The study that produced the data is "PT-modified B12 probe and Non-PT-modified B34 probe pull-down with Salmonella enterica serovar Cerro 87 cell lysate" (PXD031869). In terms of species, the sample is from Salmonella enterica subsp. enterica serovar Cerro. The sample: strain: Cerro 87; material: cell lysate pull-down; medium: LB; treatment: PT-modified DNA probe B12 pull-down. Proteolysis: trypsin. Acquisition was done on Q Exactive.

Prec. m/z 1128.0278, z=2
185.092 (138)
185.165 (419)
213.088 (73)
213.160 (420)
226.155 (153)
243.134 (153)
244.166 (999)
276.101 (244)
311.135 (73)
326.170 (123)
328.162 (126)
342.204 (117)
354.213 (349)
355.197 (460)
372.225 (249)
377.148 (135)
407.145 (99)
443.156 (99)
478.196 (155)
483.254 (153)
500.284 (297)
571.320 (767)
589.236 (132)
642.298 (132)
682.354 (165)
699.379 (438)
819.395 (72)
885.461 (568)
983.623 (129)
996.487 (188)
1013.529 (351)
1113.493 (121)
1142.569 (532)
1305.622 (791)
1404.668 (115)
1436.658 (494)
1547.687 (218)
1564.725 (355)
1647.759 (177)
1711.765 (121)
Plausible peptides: {"VLETTM[+15.9949]QMYEQWQAQQPK": "high, 99%"}
Mods: oxidation on M6; Monoisotopic mass: 2254.0398 Da; Error: +0.5 ppm; Matched intensity: 91%; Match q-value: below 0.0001; Neutral mass: 2254.041 Da; Stretches of unproven order: V1-L2, P17-K18
Identified fragments:
185.092 (138) ?
185.165 (419) a2
213.088 (73) ?
213.160 (420) b2
226.155 (153) y2-H2O
243.134 (153) internal LE
244.166 (999) y2
276.101 (244) internal M[+15.9949]Q
311.135 (73) ?
326.170 (123) ?
328.162 (126) internal QAQ
342.204 (117) b3
354.213 (349) y3-H2O
355.197 (460) y3-NH3
372.225 (249) y3
377.148 (135) internal TM[+15.9949]Q
407.145 (99) internal M[+15.9949]QM
443.156 (99) ?
478.196 (155) internal TTM[+15.9949]Q
483.254 (153) y4-NH3
500.284 (297) y4
571.320 (767) y5
589.236 (132) ?
642.298 (132) ?
682.354 (165) y6-NH3
699.379 (438) y6
819.395 (72) b7
885.461 (568) y7
983.623 (129) ?
996.487 (188) y8-NH3
1013.529 (351) y8
1113.493 (121) b9
1142.569 (532) y9
1305.622 (791) y10
1404.668 (115) ?
1436.658 (494) y11
1547.687 (218) y12-NH3
1564.725 (355) y12
1647.759 (177) y13-CH4SO
1711.765 (121) y13